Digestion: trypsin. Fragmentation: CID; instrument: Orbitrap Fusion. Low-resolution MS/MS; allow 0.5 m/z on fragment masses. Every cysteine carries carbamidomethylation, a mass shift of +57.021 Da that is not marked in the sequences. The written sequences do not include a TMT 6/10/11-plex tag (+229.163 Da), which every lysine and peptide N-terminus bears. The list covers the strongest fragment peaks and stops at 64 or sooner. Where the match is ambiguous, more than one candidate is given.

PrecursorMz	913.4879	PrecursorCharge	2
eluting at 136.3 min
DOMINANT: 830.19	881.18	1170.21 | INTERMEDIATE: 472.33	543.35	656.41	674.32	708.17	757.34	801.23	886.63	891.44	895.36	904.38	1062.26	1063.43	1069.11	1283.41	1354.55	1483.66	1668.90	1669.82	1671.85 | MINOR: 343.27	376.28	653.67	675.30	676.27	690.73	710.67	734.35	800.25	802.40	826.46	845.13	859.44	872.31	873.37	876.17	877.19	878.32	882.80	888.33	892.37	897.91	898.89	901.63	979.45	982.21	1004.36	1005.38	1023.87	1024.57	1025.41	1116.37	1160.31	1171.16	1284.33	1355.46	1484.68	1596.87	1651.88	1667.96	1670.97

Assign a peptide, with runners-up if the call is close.
IEAITSSGQMGSFIR, almost certain

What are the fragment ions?
895.36 -> y8; 982.21 -> y9; 1170.21 -> y11; 1283.41 -> y12; 1354.55 -> y13; 1483.66 -> y14; 343.27 -> b1; 472.33 -> b2; 543.35 -> b3; 656.41 -> b4; 757.34 -> b5; 1116.37 -> b9; 1651.88 -> b14; 878.32 -> y8-NH3; 826.46 -> b6-H2O; 904.38 -> parent-H2O^2+; 1171.16 -> y11 iso1; 1284.33 -> y12 iso1; 1355.46 -> y13 iso1; 1484.68 -> y14 iso1